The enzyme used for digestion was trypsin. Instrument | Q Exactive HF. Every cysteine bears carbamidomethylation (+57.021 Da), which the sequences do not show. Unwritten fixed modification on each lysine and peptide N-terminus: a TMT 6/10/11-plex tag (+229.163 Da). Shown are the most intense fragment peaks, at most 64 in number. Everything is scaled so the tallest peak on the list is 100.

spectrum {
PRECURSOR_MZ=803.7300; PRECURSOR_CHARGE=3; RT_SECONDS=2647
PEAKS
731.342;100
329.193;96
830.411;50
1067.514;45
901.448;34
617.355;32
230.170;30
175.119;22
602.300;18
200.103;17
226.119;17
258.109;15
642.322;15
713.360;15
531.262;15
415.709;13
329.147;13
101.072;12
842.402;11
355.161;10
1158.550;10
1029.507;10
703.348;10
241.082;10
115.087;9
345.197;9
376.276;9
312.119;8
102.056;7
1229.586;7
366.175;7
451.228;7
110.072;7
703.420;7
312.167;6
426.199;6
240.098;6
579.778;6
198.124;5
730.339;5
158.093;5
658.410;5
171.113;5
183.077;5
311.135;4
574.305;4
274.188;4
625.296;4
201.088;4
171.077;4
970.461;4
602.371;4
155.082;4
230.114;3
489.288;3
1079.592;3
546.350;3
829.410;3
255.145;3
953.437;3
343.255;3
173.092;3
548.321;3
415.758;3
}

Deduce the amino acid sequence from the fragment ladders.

A precursor at m/z 803.7300 with charge 3+ means a neutral mass of 2408.168 Da.

Beginning at water plus a proton (19.018), read the y ions from the C-terminus:
y1 175.119: +156.101 = R
y3 329.193: +154.074 = a gap, perhaps G + P
y ion 642.322: +313.129 = a gap that this step does not resolve
y ion 713.360: +71.038 = A
y ion 842.402: +129.042 = E
y ion 970.461: +128.059 = Q
y ion 1067.514: +97.053 = P
From the final y ion to the full peptide (MH+): 1341.66 = a gap that this step does not resolve

b series (read from the N-terminus; start 1.007, a proton):
b1 345.197: +344.190 = D with the terminal +229.16
b ion 531.262: +186.065 = a gap, perhaps W, or A + D, or E + G
b ion 602.300: +71.038 = A
b ion 731.342: +129.042 = E
b ion 830.411: +99.069 = V
b ion 901.448: +71.037 = A
b ion 1029.507: +128.059 = Q
b ion 1158.550: +129.043 = E
b ion 1229.586: +71.036 = A

The complement of y 1067.514 lies 113.08 from b 1229.586: L/I

So far the sequence reads D[186.065]AEVAQEALPQEA[313.129][154.074]R, with masses in place of the unread parts. L = Leu or Ile.

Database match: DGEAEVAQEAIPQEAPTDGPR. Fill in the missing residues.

The gap of 186.065 is GE, calculated 186.064.
The gap of 313.129 is PTD, calculated 313.127.
The gap of 154.074 is GP, calculated 154.074.
The whole peptide comes to 2408.166 Da, against 2408.168 measured.

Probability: 99%
Explained peaks:
* 175.119 = y1
* 329.193 = y3
* 642.322 = y6
* 713.360 = y7
* 842.402 = y8
* 970.461 = y9
* 1067.514 = y10
* 345.197 = b1
* 531.262 = b3
* 602.300 = b4
* 731.342 = b5
* 830.411 = b6
* 901.448 = b7
* 1029.507 = b8
* 1158.550 = b9
* 1229.586 = b10
* 158.093 = y1-17
* 255.145 = y2-17
* 312.167 = y3-17
* 625.296 = y6-17
* 953.437 = y9-17
* 574.305 = a4
* 703.348 = a5
* 155.082 = internal-GP
* 171.113 = internal-VA
* 173.092 = internal-EA-28
* 183.077 = internal-EA-18
* 198.124 = internal-PQ-28
* 200.103 = internal-AQ
* 201.088 = internal-EA
* 226.119 = internal-PQ
* 230.114 = internal-QE-28
* 240.098 = internal-QE-18
* 258.109 = internal-QE
* 311.135 = internal-AQE-18
* 329.147 = internal-AQE
* 355.161 = internal-PQE
* 426.199 = internal-PQEA
* 101.072 = Q immonium
* 102.056 = E immonium
* 230.170 = tag ion